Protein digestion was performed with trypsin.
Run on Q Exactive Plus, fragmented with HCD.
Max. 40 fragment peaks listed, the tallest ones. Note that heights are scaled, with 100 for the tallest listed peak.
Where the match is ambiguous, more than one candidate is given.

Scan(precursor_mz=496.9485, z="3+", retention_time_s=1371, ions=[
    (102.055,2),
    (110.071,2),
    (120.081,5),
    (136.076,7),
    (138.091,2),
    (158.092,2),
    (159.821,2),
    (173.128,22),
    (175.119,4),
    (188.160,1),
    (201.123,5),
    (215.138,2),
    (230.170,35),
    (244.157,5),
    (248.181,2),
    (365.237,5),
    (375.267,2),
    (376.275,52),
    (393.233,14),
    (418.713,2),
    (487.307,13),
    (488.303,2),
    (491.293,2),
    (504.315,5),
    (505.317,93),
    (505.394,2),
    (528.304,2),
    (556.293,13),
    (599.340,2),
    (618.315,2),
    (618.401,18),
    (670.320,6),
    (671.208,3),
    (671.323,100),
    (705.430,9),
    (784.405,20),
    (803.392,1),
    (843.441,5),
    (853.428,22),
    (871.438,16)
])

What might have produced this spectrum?
1) (+229.16)-YYDLSIEK(+229.16) (0.99)

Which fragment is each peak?
102.055: immonium E, 136.076: immonium Y, 173.128: internal LS-CO, 201.123: internal LS, 230.170: whole tag, 244.157: y2-H2O++, 365.237: a1+, 376.275: y1+, 393.233: b1+, 487.307: y2-H2O+, 505.317: y2+, 528.304: a2+, 556.293: b2+, 618.401: y3+, 671.323: b3+, 705.430: y4+, 784.405: b4+, 843.441: a5+, 853.428: b5-H2O+, 871.438: b5+

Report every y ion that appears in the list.
y1, y2, y3 and y4.

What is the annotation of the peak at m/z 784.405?
m/z: 784.405 | Ion: b4+ | Description: the first 4 residues (YYDL), charge 1+

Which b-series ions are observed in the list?
b1, b2, b3, b4 and b5.